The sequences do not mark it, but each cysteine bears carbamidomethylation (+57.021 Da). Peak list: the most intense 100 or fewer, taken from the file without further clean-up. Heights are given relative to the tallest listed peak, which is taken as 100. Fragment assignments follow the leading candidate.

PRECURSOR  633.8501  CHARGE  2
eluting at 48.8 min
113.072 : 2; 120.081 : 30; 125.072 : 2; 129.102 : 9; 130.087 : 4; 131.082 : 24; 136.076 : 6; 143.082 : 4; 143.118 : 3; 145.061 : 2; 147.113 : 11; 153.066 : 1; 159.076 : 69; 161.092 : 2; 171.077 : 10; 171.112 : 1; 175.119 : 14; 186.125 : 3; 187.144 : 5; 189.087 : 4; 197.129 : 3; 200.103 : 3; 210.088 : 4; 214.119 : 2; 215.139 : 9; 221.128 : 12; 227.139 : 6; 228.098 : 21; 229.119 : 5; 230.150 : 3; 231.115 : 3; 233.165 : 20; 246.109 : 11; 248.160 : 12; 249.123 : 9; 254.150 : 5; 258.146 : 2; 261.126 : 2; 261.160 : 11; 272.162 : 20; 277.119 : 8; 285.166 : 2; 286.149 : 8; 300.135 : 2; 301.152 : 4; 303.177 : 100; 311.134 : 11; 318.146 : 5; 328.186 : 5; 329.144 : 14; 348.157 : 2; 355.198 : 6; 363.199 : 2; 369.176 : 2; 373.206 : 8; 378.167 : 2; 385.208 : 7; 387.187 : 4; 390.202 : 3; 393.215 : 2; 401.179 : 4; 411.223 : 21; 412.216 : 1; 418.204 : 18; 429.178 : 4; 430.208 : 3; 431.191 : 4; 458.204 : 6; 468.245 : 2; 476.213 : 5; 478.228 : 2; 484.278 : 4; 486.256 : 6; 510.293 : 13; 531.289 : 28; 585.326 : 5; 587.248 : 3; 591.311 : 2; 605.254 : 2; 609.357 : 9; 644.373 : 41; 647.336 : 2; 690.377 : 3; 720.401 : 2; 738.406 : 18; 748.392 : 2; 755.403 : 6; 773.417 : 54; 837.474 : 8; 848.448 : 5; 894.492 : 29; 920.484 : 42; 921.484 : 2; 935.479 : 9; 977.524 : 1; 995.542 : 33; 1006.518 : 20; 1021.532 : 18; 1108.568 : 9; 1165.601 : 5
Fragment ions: 147.113 = y1 +K, 248.160 = y2 +T, 411.223 = y3 +Y, 510.293 = y4 +V, 609.357 = y5 +V, 738.406 = y6 +E, 837.474 = y7 +V, 894.492 = y8 +G, 995.542 = y9 +T, 159.076 = b2 +TG, 272.162 = b3 +L, 373.206 = b4 +T, 129.102 = y1-H2O, 130.087 = y1-NH3, 230.150 = y2-H2O, 393.215 = y3-H2O, 720.401 = y6-H2O, 977.524 = y9-H2O, 254.150 = b3-H2O, 355.198 = b4-H2O, 412.216 = b5-H2O, 131.082 = a2, 258.146 = internal TGV, 328.186 = internal VEV, 385.208 = internal GVEV, 387.187 = internal TGVE, 136.076 = Imm-Y
Peptide candidates:
  TGLTGVEVVYTK [99%]
PTMs: none
Formula: C57H95N13O19
Calculated monoisotopic mass: 1265.6867 Da
Cleavages seen: 10 of 11
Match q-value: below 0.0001
Likely also present: TGSTFEIIDQR, charge 2, m/z 633.82; its peaks: 175.119 = y1, 246.109 = b3, 303.177 = y2, 418.204 = y3, 531.289 = y4, 644.373 = y5, 773.417 = y6, 920.484 = y7, 1021.532 = y8, 1108.568 = y9

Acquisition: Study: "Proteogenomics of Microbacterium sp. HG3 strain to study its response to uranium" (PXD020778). The sample was prepared from Microbacterium sp. Sample conditions: strain: HG3. Enzyme: trypsin. MS/MS acquired on Q Exactive HF.